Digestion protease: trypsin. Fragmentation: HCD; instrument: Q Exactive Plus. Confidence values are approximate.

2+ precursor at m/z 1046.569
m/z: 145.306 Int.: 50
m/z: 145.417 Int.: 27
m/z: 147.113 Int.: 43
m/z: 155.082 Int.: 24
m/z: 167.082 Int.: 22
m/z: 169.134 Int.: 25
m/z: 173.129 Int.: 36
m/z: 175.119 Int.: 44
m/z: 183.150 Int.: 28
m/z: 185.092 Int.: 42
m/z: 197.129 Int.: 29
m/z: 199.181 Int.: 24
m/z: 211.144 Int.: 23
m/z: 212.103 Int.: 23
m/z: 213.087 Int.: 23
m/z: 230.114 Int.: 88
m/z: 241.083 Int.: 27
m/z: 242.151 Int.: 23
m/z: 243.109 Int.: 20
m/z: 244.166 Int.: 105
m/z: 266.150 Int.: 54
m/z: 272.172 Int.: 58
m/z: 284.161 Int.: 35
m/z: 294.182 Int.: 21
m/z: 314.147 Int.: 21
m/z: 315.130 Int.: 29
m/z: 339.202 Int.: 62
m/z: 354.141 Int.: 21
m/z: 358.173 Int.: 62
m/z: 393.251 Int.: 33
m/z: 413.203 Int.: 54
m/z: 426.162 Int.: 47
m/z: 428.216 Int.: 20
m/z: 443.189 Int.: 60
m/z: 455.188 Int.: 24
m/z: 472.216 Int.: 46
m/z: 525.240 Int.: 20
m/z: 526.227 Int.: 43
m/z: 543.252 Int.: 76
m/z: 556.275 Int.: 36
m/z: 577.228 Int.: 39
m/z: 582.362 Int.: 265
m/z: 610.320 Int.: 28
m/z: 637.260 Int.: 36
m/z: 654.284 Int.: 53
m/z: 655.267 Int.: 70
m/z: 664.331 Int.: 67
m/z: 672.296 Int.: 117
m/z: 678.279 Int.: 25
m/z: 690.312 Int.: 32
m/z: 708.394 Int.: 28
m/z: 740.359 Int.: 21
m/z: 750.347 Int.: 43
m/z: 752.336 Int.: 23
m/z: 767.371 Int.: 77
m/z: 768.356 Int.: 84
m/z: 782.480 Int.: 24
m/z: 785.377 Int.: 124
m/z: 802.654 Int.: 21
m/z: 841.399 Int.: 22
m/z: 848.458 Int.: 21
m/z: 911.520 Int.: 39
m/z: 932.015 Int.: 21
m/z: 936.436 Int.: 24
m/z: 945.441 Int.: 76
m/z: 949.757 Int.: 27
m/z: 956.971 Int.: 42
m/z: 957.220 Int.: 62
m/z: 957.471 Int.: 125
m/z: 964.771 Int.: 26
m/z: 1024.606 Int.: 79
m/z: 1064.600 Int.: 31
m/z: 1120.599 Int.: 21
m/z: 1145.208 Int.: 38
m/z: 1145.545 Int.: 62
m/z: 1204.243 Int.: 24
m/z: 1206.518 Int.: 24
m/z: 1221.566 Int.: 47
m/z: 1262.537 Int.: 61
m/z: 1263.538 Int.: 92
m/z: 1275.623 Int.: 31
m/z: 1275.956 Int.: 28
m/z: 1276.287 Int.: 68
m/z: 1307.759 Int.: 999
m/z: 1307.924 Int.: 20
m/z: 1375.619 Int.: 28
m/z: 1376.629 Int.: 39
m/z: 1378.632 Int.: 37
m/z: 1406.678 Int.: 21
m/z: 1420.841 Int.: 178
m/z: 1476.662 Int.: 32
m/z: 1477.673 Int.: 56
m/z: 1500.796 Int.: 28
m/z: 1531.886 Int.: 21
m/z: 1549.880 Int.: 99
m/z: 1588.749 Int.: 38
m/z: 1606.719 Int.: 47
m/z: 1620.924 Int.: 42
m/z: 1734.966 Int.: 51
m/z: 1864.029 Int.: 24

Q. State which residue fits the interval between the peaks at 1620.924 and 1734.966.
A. Spacing 114.042 -> asparagine (N), residue mass 114.043.

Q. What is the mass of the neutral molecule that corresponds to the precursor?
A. Evaluating 2 × (m/z − 1.00728) gives 2091.123 Da.

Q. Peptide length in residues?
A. 19 residues long.

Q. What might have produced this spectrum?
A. TQQNAEIPSVLESLPIQPK [99%]

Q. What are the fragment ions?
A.
| m/z | ion |
|---|---|
| 147.113 | y(1) |
| 167.082 | int PS-H2O |
| 183.150 | int IP-CO |
| 185.092 | int PS |
| 211.144 | int IP |
| 212.103 | b(2)-H2O |
| 213.087 | b(2)-NH3 |
| 230.114 | b(2) |
| 242.151 | int IQ |
| 243.109 | int QN |
| 244.166 | y(2) |
| 266.150 | int PSV-H2O |
| 284.161 | int PSV |
| 314.147 | int QNA |
| 315.130 | int NAE |
| 339.202 | int PIQ |
| 358.173 | b(3) |
| 428.216 | int NAEI |
| 443.189 | int QNAE |
| 455.188 | b(4)-NH3 |
| 472.216 | b(4) |
| 525.240 | b(5)-H2O |
| 526.227 | b(5)-NH3 |
| 543.252 | b(5) |
| 582.362 | y(5) |
| 654.284 | b(6)-H2O |
| 655.267 | b(6)-NH3 |
| 672.296 | b(6) |
| 767.371 | b(7)-H2O |
| 768.356 | b(7)-NH3 |
| 782.480 | y(7) |
| 785.377 | b(7) |
| 911.520 | y(8) |
| 932.015 | y(17)^2 |
| 1024.606 | y(9) |
| 1307.759 | y(12) |
| 1420.841 | y(13) |
| 1531.886 | y(14)-H2O |
| 1549.880 | y(14) |
| 1620.924 | y(15) |
| 1734.966 | y(16) |

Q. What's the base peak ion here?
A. Assignment for m/z 1307.759: y(12), i.e. the last 12 residues (PSVLESLPIQPK), charge 1+.

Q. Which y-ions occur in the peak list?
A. y1, y2, y5, y7, y8, y9, y12, y13, y14, y15, y16 and y17.